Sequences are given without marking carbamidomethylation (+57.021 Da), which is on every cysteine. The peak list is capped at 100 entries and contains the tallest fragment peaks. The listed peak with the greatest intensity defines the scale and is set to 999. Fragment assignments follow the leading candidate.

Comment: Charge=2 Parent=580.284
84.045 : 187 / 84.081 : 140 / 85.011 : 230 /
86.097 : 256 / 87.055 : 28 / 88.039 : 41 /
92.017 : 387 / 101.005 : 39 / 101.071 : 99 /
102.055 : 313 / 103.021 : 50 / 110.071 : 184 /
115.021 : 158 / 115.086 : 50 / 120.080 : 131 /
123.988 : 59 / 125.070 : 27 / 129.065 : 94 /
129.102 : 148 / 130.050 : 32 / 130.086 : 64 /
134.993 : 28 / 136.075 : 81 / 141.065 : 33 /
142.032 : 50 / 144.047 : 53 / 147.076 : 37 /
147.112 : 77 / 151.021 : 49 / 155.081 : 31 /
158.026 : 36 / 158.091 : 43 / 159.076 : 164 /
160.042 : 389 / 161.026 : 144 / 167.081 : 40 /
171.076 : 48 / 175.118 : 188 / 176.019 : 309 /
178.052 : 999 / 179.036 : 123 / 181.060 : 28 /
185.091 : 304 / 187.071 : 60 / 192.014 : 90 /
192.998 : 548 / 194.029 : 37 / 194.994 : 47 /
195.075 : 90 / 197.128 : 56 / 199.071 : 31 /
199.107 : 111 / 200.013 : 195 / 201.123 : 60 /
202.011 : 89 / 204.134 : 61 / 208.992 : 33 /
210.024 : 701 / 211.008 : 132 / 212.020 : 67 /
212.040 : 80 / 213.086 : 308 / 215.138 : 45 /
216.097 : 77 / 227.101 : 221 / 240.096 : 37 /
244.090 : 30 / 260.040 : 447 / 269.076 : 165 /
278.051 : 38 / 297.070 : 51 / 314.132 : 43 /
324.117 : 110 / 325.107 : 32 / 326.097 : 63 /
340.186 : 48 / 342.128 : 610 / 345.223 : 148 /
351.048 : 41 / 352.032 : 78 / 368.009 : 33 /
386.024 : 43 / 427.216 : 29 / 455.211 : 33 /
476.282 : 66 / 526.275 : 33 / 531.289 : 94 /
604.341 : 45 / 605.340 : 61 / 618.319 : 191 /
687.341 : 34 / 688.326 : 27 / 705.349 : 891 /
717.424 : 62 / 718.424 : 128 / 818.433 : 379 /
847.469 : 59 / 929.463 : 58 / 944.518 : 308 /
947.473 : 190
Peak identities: 705.35 [y7], 342.13 [b3], 818.43 [y8], 102.06 [imm E], 213.09 [b2], 185.09 [a2], 86.10 [imm L/I], 618.32 [y6], 947.47 [y9], 175.12 [y1], 84.05 [imm E-18], 345.22 [y3], 324.12 [b3-18], 531.29 [y5], 195.08 [b2-18], 929.46 [y9-18], 340.19 [internal PEI], 158.09 [y1-17], 314.13 [a3], 88.04 [a1], 687.34 [y7-18], 455.21 [b4], 244.09 [internal GEG], 427.22 [a4], 688.33 [y7-17]
Best candidate: DPEISSGEGLR (confidence 99%)
PTMs: none; Chemical formula: C47H78N14O20; Monoisotopic mass: 1158.5517 Da; Intensity explained: 34%; Backbone bonds with an ion: 7 of 10; Protein: Desmocollin-1 (DSC1, Q08554); Residues: 497-507; Precursor neutral mass: 1158.553 Da

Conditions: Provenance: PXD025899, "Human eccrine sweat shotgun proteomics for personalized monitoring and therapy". Organism of origin: Homo sapiens. Sample details: material: eccrine sweat; clinical group: healthy. The digestion used trypsin. Measured on Q Exactive Plus. Multiply charged fragments may be listed at their singly charged m/z, since the data were charge-deconvoluted.